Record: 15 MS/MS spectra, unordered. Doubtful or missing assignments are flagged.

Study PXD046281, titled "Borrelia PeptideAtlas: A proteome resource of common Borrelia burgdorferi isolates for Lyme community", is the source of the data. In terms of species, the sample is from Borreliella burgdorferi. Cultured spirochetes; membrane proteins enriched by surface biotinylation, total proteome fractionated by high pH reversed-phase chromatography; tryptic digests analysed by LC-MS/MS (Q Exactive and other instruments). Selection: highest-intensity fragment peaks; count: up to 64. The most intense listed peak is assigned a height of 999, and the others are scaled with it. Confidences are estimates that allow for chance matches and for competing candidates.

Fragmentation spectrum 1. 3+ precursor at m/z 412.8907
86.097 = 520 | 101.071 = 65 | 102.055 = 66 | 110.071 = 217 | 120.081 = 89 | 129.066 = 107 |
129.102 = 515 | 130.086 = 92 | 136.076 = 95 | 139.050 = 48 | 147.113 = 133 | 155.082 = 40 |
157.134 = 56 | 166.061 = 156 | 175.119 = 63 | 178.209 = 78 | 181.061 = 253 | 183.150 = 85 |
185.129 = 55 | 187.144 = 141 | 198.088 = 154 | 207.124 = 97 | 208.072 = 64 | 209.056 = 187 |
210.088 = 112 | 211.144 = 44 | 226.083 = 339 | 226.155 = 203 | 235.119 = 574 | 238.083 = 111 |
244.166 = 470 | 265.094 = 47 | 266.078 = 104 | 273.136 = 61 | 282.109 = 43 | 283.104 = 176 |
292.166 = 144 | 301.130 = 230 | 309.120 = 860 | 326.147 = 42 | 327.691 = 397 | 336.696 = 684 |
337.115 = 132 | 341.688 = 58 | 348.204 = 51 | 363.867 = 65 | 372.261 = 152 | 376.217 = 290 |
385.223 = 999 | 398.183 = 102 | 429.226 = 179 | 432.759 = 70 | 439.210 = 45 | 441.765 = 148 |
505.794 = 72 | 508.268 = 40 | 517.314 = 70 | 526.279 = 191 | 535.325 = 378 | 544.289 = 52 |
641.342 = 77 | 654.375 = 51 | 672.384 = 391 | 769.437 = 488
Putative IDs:
1) (pyro)-ENGALPHYKPK as its M+1 isotope (almost certain, 99%)
Theoretical neutral mass: 1234.6459 Da; Intensity explained: 74%; Precursor neutral mass: 1235.650 Da (M+1 peak); Order not shown by the fragments: E1-N2
Fragment assignments: 86.097 (imm(L/I)), 101.071 (internal GA-28), 102.055 (imm(E)), 110.071 (imm(H)), 129.066 (internal GA), 129.102 (y1-18), 130.086 (y1-17), 136.076 (imm(Y)), 147.113 (y1), 157.134 (internal AL-28), 183.150 (internal LP-28), 185.129 (internal AL), 198.088 (a2), 207.124 (internal PH-28), 208.072 (b2-18), 209.056 (b2-17), 211.144 (internal LP), 226.083 (b2), 226.155 (y2-18), 235.119 (internal PH), 244.166 (y2), 265.094 (b3-18), 266.078 (b3-17), 273.136 (internal HY-28), 283.104 (b3), 292.166 (internal YK), 301.130 (internal HY), 336.696 (y5(2+)), 337.115 (b4-17), 348.204 (internal LPH), 372.261 (y3), 385.223 (y6(2+)), 398.183 (internal PHY), 429.226 (internal HYK), 441.765 (y7(2+)), 505.794 (y9(2+)), 517.314 (y4-18), 526.279 (internal PHYK), 535.325 (y4), 672.384 (y5), 769.437 (y6)

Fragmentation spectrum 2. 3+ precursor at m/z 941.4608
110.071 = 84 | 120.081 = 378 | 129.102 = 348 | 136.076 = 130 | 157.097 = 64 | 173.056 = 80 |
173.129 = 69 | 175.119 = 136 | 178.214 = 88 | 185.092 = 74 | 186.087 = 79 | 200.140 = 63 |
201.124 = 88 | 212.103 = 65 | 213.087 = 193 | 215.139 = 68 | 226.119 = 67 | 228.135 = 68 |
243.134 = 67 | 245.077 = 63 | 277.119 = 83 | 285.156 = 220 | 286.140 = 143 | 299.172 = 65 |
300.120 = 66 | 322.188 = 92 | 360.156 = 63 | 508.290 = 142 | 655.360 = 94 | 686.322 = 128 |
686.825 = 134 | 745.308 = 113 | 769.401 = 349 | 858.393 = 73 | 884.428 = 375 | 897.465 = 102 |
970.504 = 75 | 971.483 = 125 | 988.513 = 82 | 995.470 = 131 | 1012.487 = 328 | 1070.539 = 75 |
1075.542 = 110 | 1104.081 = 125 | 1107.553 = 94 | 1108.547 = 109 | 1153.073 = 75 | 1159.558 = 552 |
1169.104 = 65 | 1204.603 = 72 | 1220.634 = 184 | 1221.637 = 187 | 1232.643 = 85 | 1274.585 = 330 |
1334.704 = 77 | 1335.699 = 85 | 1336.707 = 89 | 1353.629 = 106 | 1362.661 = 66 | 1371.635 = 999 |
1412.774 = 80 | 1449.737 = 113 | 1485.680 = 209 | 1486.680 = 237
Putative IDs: unknown
Precursor neutral mass: 2821.361 Da

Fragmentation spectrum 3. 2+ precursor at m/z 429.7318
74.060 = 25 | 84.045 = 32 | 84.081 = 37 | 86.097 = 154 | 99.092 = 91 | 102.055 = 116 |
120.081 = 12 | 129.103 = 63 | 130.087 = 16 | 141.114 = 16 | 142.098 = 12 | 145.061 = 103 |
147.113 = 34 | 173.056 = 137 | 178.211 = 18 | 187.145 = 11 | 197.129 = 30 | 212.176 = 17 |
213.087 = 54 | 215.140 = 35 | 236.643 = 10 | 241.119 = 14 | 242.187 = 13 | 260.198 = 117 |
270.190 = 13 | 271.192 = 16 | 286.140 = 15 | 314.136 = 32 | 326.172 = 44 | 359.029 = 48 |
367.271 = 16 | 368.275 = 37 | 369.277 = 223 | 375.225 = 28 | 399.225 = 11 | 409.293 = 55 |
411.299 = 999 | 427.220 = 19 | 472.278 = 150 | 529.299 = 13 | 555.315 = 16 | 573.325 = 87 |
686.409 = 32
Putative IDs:
1) (ac)-EITPDLK as its M+1 isotope (highly likely, 90%)
Theoretical neutral mass: 856.4542 Da; Intensity explained: 34%; Precursor neutral mass: 857.449 Da (M+1 peak); Order not shown by the fragments: none
Fragment assignments: 74.060 (imm(T)), 84.045 (imm(E-18)), 84.081 (imm(K-17)), 86.097 (imm(L/I)), 102.055 (imm(E)), 129.103 (y1-18), 130.087 (y1-17), 147.113 (y1), 236.643 (y4(2+)), 242.187 (y2-18), 260.198 (y2), 314.136 (internal TPD), 326.172 (internal PDL), 375.225 (y3), 427.220 (internal ITPD), 472.278 (y4), 555.315 (y5-18), 573.325 (y5), 686.409 (y6)

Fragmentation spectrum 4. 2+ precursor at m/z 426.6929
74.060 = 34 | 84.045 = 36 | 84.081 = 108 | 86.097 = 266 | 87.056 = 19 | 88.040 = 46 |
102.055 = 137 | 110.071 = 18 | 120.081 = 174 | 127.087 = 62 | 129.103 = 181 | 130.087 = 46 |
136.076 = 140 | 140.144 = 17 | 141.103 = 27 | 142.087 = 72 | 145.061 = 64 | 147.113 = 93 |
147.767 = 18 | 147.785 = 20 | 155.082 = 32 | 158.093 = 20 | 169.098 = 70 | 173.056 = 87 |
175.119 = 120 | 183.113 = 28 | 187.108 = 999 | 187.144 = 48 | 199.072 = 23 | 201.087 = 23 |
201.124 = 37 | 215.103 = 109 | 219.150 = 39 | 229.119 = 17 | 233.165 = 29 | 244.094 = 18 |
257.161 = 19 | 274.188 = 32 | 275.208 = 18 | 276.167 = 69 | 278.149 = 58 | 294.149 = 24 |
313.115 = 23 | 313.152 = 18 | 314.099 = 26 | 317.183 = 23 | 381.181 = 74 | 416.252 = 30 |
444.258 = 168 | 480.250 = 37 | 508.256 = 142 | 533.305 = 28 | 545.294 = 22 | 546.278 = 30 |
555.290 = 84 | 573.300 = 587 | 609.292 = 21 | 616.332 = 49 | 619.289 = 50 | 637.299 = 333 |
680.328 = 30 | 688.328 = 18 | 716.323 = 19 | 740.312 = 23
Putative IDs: not identified
Precursor neutral mass: 851.371 Da

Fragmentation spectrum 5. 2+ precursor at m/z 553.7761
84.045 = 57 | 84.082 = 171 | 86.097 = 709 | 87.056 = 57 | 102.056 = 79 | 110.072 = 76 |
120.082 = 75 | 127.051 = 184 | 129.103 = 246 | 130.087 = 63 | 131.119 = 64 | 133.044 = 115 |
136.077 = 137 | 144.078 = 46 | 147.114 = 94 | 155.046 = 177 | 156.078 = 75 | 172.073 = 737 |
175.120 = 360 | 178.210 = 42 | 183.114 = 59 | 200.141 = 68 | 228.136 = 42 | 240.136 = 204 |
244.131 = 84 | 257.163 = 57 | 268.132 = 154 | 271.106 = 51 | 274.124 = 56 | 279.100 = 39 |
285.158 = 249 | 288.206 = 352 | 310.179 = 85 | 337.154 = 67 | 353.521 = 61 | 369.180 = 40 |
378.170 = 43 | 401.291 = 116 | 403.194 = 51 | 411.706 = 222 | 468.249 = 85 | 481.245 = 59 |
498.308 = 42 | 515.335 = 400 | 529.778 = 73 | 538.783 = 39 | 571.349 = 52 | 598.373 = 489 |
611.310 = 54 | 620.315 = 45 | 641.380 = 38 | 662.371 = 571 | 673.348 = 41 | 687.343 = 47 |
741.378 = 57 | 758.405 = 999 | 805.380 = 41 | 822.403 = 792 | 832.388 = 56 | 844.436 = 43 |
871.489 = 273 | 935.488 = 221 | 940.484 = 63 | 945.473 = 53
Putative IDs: unassigned
Precursor neutral mass: 1105.538 Da

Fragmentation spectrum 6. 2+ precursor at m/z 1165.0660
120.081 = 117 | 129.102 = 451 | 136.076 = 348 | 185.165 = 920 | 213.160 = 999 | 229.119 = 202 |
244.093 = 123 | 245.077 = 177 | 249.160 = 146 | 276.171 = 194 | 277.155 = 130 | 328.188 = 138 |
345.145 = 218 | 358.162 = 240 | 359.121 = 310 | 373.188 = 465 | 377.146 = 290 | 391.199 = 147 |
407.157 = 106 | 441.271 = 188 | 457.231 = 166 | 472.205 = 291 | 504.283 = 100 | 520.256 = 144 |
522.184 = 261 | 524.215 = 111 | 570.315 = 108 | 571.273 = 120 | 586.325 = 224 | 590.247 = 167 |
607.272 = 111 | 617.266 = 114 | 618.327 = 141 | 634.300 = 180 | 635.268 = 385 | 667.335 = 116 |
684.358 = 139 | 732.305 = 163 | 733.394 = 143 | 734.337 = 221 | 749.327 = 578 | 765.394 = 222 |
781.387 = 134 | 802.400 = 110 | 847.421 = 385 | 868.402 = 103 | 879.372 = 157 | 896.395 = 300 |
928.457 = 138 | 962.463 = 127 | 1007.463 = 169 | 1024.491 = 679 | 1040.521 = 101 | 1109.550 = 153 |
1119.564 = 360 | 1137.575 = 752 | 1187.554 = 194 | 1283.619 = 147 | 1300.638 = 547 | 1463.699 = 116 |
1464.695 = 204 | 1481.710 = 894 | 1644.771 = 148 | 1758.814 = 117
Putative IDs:
1) IVLDENYPFQFNDFKIYY as its M+1 isotope (highly likely, 90%)
Theoretical neutral mass: 2327.1150 Da; Intensity explained: 56%; Precursor neutral mass: 2328.117 Da (M+1 peak); Order not shown by the fragments: I1-V2, L3-D4, P8-F11, N12-D13, K15-I16
Fragment assignments: 120.081 (imm(F)), 136.076 (imm(Y)), 185.165 (a2), 213.160 (b2), 328.188 (internal VLD), 345.145 (y2), 358.162 (internal LDE), 359.121 (internal DEN), 373.188 (internal PFQ), 377.146 (internal FND), 391.199 (internal DFK), 407.157 (internal ENY), 441.271 (b4), 457.231 (internal VLDE), 472.205 (internal LDEN), 504.283 (internal DFKI), 520.256 (internal PFQF), 522.184 (internal DENY), 524.215 (internal FNDF), 570.315 (b5), 586.325 (y4), 634.300 (internal PFQFN), 667.335 (b6-17), 684.358 (b6), 733.394 (y5), 749.327 (internal PFQFND), 847.421 (b7), 962.463 (y7), 1463.699 (b12-17), 1464.695 (y11-17), 1481.710 (y11), 1644.771 (y12), 1758.814 (y13)

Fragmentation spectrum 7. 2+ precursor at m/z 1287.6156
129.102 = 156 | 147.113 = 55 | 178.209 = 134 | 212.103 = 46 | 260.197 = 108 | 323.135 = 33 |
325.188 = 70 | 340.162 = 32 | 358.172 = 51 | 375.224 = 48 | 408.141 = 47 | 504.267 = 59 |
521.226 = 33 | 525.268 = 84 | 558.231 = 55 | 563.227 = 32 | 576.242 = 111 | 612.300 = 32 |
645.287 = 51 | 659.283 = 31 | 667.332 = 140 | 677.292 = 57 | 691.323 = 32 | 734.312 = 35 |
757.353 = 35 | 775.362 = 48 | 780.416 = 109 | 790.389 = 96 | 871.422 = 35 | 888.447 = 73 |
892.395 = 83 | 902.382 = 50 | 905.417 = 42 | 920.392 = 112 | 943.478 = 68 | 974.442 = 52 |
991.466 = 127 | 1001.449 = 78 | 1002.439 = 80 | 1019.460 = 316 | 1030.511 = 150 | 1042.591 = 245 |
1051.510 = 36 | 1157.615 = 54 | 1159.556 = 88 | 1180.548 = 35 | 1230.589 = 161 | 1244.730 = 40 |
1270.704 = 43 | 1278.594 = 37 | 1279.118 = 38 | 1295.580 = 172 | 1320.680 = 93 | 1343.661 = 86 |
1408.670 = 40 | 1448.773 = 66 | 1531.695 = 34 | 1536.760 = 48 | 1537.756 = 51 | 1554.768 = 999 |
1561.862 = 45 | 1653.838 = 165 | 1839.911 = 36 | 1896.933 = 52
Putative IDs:
1) NDKW(ox)TGW(ox)VPNIAESYLYEDIK as its M+1 isotope (almost certain, 99%)
Theoretical neutral mass: 2572.2122 Da; Intensity explained: 62%; Precursor neutral mass: 2573.217 Da (M+1 peak); Order not shown by the fragments: N1-K3, W4-W7, P9-A12
Fragment assignments: 129.102 (y1-18), 147.113 (y1), 212.103 (internal PN), 260.197 (y2), 325.188 (internal PNI), 340.162 (b3-18), 358.172 (b3), 375.224 (y3), 408.141 (internal YED), 504.267 (y4), 521.226 (internal LYED), 525.268 (internal PNIAE), 563.227 (internal W(ox)TGW(ox)), 612.300 (internal PNIAES), 667.332 (y5), 780.416 (y6), 892.395 (a7), 902.382 (b7-18), 920.392 (b7), 943.478 (y7), 991.466 (a8), 1001.449 (b8-18), 1002.439 (b8-17), 1019.460 (b8), 1030.511 (y8), 1159.556 (y9), 1278.594 (parent-17(2+)), 1536.760 (y13-18), 1537.756 (y13-17), 1554.768 (y13), 1653.838 (y14)

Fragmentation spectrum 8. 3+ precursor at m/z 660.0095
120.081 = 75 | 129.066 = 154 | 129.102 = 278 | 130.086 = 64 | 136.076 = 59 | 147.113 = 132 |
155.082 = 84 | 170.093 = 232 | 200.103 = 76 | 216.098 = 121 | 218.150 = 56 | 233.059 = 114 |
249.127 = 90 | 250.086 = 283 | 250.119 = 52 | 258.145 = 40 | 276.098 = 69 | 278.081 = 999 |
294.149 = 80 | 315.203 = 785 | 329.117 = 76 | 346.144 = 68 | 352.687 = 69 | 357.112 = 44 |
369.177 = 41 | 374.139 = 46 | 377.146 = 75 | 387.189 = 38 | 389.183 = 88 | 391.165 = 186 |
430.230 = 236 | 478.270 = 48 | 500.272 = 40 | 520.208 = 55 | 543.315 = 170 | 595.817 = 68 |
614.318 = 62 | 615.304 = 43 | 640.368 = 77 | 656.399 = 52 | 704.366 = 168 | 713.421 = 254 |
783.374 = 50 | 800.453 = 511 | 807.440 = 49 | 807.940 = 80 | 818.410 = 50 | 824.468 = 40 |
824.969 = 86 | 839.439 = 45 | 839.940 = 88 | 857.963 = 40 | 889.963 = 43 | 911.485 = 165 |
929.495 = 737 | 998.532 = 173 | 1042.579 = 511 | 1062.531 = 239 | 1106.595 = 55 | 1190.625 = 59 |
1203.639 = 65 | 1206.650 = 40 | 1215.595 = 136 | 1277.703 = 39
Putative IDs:
1) (ac)-SFKWVNMIESGIIDPAK as its M+1 isotope (highly likely, 95%)
Theoretical neutral mass: 1976.0077 Da; Intensity explained: 46%; Precursor neutral mass: 1977.007 Da (M+1 peak); Order not shown by the fragments: S1-M7
Fragment assignments: 120.081 (imm(F)), 129.102 (y1-18), 130.086 (y1-17), 147.113 (y1), 218.150 (y2), 249.127 (a2), 258.145 (internal SGI), 315.203 (y3), 387.189 (internal IESG), 430.230 (y4), 543.315 (y5), 656.399 (y6), 713.421 (y7), 800.453 (y8), 911.485 (y9-18), 929.495 (y9), 1042.579 (y10)

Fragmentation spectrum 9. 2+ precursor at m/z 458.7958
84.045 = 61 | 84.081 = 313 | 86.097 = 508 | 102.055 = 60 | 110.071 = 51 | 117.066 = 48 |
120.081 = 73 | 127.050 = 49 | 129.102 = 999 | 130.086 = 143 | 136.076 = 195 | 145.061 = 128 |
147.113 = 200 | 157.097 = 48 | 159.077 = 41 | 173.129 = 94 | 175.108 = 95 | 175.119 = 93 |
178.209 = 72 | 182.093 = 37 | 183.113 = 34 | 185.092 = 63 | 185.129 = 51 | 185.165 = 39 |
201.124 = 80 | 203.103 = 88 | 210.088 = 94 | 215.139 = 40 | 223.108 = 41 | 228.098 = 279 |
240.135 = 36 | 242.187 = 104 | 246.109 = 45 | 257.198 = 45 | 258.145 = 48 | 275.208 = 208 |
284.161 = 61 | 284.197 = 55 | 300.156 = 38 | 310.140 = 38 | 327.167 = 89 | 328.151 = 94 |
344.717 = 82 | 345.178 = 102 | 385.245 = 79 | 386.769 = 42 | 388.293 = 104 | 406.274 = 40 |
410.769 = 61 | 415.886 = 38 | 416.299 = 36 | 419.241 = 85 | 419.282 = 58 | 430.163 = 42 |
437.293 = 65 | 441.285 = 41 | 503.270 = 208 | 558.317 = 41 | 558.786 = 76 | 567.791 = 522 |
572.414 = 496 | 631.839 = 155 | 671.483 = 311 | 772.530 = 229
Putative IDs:
1) TN(deam)KIAIKK (almost certain, 99%)
Theoretical neutral mass: 915.5753 Da; Intensity explained: 42%; Precursor neutral mass: 915.577 Da; Order not shown by the fragments: T1-K3, I4-A5
Fragment assignments: 84.081 (imm(K-17)), 86.097 (imm(L/I)), 129.102 (y1-18), 130.086 (y1-17), 147.113 (y1), 257.198 (y2-18), 275.208 (y2), 327.167 (b3-18), 328.151 (b3-17), 345.178 (b3), 388.293 (y3), 572.414 (y5)

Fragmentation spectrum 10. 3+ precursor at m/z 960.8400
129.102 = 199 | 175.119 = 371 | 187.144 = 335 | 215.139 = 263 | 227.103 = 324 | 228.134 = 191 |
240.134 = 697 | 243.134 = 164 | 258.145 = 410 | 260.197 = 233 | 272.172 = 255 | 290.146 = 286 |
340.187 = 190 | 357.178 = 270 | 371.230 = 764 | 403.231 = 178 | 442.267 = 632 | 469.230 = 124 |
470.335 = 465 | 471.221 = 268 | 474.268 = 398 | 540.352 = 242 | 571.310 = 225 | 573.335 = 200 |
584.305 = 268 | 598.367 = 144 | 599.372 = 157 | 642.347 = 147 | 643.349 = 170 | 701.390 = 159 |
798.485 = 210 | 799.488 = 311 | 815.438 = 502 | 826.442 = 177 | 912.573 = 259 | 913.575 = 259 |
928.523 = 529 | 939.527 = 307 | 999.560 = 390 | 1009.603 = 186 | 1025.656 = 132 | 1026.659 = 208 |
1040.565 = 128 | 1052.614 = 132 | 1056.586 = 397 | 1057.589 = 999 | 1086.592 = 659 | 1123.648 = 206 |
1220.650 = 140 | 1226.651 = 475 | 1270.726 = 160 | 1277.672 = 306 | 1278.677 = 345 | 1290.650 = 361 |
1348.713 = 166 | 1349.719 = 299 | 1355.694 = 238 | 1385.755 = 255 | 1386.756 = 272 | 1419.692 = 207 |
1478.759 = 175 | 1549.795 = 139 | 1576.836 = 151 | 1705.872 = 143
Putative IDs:
1) (ac)-AIENIKNIIAPELEGM(ox)SALNQVAIDR (almost certain, 99%)
Theoretical neutral mass: 2879.5063 Da; Intensity explained: 30%; Precursor neutral mass: 2879.498 Da; Order not shown by the fragments: A1-L13, G15-M16
Fragment assignments: 175.119 (y1), 290.146 (y2), 340.187 (internal PEL), 357.178 (internal IEN), 403.231 (y3), 469.230 (internal PELE), 474.268 (y4), 573.335 (y5), 701.390 (y6), 815.438 (y7), 928.523 (y8), 999.560 (y9), 1086.592 (y10), 1226.651 (y12-64), 1290.650 (y12), 1355.694 (y13-64), 1419.692 (y13)

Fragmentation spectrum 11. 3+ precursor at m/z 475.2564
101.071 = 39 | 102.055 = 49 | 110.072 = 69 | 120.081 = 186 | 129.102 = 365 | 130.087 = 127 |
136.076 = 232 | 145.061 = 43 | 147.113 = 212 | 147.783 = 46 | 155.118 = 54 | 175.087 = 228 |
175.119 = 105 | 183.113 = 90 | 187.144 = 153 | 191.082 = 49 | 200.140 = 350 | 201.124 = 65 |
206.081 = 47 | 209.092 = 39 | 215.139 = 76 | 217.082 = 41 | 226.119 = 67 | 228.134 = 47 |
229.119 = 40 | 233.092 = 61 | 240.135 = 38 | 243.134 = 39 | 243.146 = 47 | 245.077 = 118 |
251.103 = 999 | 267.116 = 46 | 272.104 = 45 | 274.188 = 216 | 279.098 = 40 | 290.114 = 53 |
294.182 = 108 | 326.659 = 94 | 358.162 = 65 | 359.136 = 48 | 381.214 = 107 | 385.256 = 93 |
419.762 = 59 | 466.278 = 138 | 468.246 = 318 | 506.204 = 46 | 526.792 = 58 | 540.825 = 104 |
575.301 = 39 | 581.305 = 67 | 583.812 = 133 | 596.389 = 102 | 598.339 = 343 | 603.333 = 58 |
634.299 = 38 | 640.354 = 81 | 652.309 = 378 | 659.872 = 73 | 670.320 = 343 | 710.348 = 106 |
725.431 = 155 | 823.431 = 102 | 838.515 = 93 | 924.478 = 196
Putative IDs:
1) (ac)-TLNKTLEDYRK as its M+1 isotope (highly likely, 90%)
Theoretical neutral mass: 1421.7514 Da; Intensity explained: 24%; Precursor neutral mass: 1422.747 Da (M+1 peak); Order not shown by the fragments: Y9-R10
Fragment assignments: 102.055 (imm(E)), 129.102 (y1-18), 130.087 (y1-17), 136.076 (imm(Y)), 147.113 (y1), 466.278 (y3), 526.792 (y8(2+)), 575.301 (y9-17(2+)), 581.305 (y4), 583.812 (y9(2+)), 640.354 (y10(2+)), 710.348 (y5), 823.431 (y6), 924.478 (y7)

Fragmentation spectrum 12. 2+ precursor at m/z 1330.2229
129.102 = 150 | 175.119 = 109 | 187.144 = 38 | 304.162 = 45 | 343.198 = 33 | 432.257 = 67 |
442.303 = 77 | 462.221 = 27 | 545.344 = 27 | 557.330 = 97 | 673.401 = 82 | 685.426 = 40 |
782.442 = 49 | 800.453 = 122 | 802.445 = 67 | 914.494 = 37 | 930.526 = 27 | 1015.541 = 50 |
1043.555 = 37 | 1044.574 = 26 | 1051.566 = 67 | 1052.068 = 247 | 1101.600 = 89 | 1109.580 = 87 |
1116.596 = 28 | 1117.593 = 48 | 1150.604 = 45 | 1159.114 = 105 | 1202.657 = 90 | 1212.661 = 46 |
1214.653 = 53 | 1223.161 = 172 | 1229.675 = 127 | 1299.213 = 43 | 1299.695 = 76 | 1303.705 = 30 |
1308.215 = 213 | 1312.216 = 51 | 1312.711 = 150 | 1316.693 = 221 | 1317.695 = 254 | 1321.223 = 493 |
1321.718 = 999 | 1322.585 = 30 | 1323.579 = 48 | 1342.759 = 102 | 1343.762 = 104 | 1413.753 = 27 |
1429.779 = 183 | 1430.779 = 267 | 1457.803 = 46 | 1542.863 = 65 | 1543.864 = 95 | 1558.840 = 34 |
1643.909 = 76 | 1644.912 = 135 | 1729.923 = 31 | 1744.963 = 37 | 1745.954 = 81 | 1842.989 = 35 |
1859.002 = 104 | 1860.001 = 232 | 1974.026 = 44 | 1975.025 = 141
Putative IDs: no confident match
Precursor neutral mass: 2658.431 Da

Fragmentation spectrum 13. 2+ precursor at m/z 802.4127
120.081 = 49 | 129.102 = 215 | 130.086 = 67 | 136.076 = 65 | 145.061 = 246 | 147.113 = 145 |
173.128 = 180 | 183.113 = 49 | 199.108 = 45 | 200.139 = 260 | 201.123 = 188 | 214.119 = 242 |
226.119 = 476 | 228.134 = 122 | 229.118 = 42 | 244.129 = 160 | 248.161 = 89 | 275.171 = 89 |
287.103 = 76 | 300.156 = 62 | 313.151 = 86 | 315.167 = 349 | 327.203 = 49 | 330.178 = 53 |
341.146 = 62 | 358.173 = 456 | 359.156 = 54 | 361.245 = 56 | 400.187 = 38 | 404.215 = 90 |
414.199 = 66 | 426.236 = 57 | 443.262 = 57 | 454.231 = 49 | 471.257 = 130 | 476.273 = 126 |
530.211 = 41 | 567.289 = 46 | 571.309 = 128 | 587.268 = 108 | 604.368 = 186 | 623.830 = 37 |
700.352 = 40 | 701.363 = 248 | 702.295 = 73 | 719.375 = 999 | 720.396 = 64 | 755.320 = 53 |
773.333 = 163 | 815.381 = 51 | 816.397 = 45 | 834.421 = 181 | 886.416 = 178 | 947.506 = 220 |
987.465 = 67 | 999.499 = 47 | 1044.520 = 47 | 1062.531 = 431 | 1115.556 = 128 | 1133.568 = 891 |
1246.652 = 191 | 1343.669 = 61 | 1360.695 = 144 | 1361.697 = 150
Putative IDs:
1) (ac)-TVN(deam)IADIDDKDLTK (highly likely, 85%)
Theoretical neutral mass: 1602.7988 Da; Intensity explained: 38%; Precursor neutral mass: 1602.811 Da; Order not shown by the fragments: T1-N3
Fragment assignments: 129.102 (y1-18), 130.086 (y1-17), 147.113 (y1), 201.123 (internal N(deam)I-28), 229.118 (internal N(deam)I), 244.129 (internal DK), 248.161 (y2), 300.156 (internal N(deam)IA), 359.156 (internal DDK), 361.245 (y3), 476.273 (y4), 567.289 (y10(2+)), 604.368 (y5), 623.830 (y11(2+)), 834.421 (y7), 947.506 (y8), 1044.520 (y9-18), 1062.531 (y9), 1115.556 (y10-18), 1133.568 (y10), 1246.652 (y11), 1343.669 (y12-18)

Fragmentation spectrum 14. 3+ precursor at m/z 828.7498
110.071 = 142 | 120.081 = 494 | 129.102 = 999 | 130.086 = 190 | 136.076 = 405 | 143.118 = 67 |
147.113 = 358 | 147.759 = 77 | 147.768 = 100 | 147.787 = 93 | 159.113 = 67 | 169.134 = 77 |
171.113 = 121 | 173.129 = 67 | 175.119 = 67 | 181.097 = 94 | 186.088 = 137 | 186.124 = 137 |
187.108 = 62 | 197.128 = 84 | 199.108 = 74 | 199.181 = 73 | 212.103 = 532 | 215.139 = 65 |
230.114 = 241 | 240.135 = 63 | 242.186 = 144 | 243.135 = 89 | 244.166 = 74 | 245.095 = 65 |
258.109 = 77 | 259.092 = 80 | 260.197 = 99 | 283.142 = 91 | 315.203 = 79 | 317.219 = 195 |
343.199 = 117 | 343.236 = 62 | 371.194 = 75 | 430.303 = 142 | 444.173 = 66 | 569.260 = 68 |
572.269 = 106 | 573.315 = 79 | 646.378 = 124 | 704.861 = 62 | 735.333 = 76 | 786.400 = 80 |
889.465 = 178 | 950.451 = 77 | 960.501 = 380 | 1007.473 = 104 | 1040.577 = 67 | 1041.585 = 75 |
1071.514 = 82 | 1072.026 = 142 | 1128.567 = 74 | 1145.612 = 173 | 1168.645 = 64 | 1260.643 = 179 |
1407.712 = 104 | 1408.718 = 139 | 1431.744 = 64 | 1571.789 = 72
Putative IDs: no confident match
Precursor neutral mass: 2483.228 Da

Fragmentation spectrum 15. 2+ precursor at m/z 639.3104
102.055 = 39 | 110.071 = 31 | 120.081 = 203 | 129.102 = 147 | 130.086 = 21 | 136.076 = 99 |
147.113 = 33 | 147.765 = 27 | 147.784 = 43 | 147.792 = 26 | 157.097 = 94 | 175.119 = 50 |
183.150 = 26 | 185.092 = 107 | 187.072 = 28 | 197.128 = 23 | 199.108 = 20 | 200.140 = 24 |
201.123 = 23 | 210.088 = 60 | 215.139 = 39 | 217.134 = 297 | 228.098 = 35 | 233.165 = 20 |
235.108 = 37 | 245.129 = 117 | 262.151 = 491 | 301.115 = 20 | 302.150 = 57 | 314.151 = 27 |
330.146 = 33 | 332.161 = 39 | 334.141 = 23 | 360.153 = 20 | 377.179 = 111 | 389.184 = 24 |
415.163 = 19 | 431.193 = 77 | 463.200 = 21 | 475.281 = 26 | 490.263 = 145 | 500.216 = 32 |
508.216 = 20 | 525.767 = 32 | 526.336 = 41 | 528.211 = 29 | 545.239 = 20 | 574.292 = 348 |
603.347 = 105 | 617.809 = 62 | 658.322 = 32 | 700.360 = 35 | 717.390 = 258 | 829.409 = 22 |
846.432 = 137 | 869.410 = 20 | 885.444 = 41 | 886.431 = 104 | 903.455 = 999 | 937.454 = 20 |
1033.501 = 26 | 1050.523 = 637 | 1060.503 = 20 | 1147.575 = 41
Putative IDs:
1) (ac)-SPFGENLLDSR as its M+1 isotope (highly likely, 90%)
Theoretical neutral mass: 1275.6095 Da; Intensity explained: 77%; Precursor neutral mass: 1276.606 Da (M+1 peak); Order not shown by the fragments: none
Fragment assignments: 102.055 (a1), 120.081 (imm(F)), 175.119 (y1), 187.072 (internal GE), 199.108 (a2), 217.134 (internal PF-28), 245.129 (internal PF), 262.151 (y2), 301.115 (internal GEN), 302.150 (internal PFG), 334.141 (internal FGE), 360.153 (y3-17), 377.179 (y3), 431.193 (b4), 490.263 (y4), 525.767 (y9(2+)), 545.239 (internal PFGEN), 574.292 (y10(2+)), 603.347 (y5), 658.322 (internal PFGENL), 700.360 (y6-17), 717.390 (y6), 829.409 (y7-17), 846.432 (y7), 885.444 (y8-18), 886.431 (y8-17), 903.455 (y8), 1033.501 (y9-17), 1050.523 (y9), 1147.575 (y10)